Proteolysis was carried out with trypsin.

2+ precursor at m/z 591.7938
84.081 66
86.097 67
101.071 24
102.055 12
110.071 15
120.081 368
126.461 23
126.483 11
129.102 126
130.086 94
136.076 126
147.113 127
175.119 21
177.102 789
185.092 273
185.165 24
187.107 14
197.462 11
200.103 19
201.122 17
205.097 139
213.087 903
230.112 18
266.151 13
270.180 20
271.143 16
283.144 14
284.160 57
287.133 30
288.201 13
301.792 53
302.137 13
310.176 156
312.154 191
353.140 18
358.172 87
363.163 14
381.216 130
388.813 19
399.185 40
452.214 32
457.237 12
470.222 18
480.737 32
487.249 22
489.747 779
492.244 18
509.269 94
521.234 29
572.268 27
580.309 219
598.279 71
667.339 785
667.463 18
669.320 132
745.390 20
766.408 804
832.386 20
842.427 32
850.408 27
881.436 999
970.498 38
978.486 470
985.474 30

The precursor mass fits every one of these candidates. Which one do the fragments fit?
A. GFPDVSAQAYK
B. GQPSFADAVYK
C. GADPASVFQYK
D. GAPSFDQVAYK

(A)
The b and y ion matches total 11 for A, 3 for B, 4 for C and 3 for D.

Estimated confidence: confident, 99%
Fragment annotation: 84.081: immonium K-NH3, 101.071: immonium Q, 120.081: immonium F, 129.102: y1-H2O, 130.086: y1-NH3, 136.076: immonium Y, 147.113: y1, 177.102: a2, 185.092: int PD-CO, 187.107: int VS, 200.103: int AQ, 205.097: b2, 213.087: int PD, 287.133: int SAQ, 302.137: int DVS, 310.176: y2, 312.154: int PDV, 358.172: int SAQA, 381.216: y3, 399.185: int PDVS, 470.222: int PDVSA, 489.747: y9^2+, 492.244: y4-NH3, 509.269: y4, 580.309: y5, 598.279: int PDVSAQ, 667.339: y6, 766.408: y7, 881.436: y8, 978.486: y9